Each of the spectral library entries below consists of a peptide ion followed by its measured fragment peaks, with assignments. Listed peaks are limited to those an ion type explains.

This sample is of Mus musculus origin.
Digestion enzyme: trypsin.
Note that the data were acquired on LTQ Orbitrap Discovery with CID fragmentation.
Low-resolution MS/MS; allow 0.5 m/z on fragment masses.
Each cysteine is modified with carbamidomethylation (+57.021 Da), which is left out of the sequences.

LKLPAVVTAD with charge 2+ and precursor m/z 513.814
1) 205.1   48 (y2)
2) 242.3   174 (b2)
3) 306.2   173 (y3)
4) 338.3   37 (b3-NH3)
5) 355.4   147 (b3)
6) 387.3   34 (y4-H2O)
7) 405.2   707 (y4)
8) 447.3   205 (b9²⁺)
9) 452.4   57 (b4)
10) 504.7   423 (prec-H2O²⁺)
11) 622.4   999 (b6)
12) 672.4   314 (y7)
13) 721.5   532 (b7)
14) 785.5   350 (y8)
15) 822.7   110 (b8)
16) 893.5   41 (b9)
Match confidence: 99%

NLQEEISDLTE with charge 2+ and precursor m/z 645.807
1) 249.2   72 (y2)
2) 477.1   44 (y4)
3) 485.3   41 (b4)
4) 546.3   71 (y5-H2O)
5) 564.2   700 (y5)
6) 614.4   141 (b5)
7) 677.3   142 (y6)
8) 709.3   36 (b6-H2O)
9) 710.4   68 (b6-NH3)
10) 727.3   999 (b6)
11) 788.4   23 (y7-H2O)
12) 806.3   52 (y7)
13) 814.4   65 (b7)
14) 917.3   62 (y8-H2O)
15) 929.3   51 (b8)
16) 935.4   20 (y8)
17) 1042.4   212 (b9)
18) 1045.4   49 (y9-H2O)
19) 1143.6   176 (b10)
Match confidence: 99%